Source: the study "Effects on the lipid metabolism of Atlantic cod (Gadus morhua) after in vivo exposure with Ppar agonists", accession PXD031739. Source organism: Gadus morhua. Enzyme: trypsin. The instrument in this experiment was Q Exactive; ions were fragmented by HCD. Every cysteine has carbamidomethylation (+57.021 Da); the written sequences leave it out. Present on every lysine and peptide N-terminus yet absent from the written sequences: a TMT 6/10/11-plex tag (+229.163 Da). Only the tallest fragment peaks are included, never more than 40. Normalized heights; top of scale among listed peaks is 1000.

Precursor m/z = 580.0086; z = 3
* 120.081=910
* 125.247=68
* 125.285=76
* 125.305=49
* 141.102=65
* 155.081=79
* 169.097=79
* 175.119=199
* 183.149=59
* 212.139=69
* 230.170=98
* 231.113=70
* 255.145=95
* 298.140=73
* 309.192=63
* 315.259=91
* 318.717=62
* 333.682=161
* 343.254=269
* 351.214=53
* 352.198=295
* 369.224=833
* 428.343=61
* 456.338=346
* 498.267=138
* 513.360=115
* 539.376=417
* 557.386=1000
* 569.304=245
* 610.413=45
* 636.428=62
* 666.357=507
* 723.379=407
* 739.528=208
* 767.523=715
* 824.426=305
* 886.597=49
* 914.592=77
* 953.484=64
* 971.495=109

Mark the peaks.
  175.119 y1
  369.224 y3
  498.267 y4
  569.304 y5
  666.357 y6
  333.682 y6++
  723.379 y7
  824.426 y8
  971.495 y9
  343.254 b1
  456.338 b2
  557.386 b3
  767.523 b5
  914.592 b6
  255.145 y2-NH3
  351.214 y3-H2O
  352.198 y3-NH3
  953.484 y9-H2O
  539.376 b3-H2O
  636.428 b4-H2O
  315.259 a1
  428.343 a2
  739.528 a5
  886.597 a6
  141.102 int(PA-CO)
  155.081 int(GP)
  169.097 int(PA)
  298.140 int(PAE)
  120.081 imm F
  230.170 tag ion

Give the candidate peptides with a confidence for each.
LITPLFTGPAEPPR
Conf.: confident, 99%

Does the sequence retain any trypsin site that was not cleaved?
No missed sites.

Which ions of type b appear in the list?
b1, b2, b3, b5 and b6.

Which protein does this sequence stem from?
L-lactate dehydrogenase (ldhbb, A0A8C5BD73), residues 31 to 44; it is shared, with other genes numbering 1.